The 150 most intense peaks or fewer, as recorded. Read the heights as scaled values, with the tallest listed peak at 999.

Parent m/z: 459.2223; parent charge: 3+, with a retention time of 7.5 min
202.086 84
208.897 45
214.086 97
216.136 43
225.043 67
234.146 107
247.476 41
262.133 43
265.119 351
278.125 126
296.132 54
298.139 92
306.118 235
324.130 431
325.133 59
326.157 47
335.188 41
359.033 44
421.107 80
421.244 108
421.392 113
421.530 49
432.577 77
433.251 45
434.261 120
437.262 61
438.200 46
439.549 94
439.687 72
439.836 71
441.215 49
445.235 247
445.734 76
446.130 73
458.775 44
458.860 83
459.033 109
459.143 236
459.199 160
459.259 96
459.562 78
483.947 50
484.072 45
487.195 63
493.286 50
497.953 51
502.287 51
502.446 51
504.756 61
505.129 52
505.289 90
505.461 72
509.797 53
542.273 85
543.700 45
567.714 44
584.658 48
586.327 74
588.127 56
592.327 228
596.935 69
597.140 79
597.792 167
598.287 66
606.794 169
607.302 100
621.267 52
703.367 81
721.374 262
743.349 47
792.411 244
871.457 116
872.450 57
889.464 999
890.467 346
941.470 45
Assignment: YEGHPAEGTK[+72.0211]SK
Estimated confidence: likely
Annotated peaks: {"216.136": "y2-H2O", "234.146": "y2", "265.119": "a2", "298.139": "internal PAE", "306.118": "internal EGH-H2O", "324.130": "internal EGH", "325.133": "internal EGH isotope", "434.261": "y3", "445.235": "y8^2+", "445.734": "y8^2+ isotope", "459.199": "a4", "487.195": "b4", "504.756": "y9-H2O^2+", "542.273": "y10^2+", "592.327": "y5", "597.792": "y11-H2O^2+", "606.794": "y11^2+", "703.367": "y6-H2O", "721.374": "y6", "792.411": "y7", "871.457": "y8-H2O", "889.464": "y8", "890.467": "y8 isotope"}

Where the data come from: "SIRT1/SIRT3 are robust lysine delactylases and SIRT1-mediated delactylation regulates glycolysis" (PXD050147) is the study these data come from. In terms of species, the sample is from Homo sapiens. Conditions of this sample: strain: HepG2; material: cells; health: hepatoblastoma; genotype: SIRT1 knockout; extract: lysine lactylation peptide enrichment (pan anti-Kla). Digestion of the proteins employed trypsin. The measurements used Q Exactive HF as the mass spectrometer and HCD for fragmentation.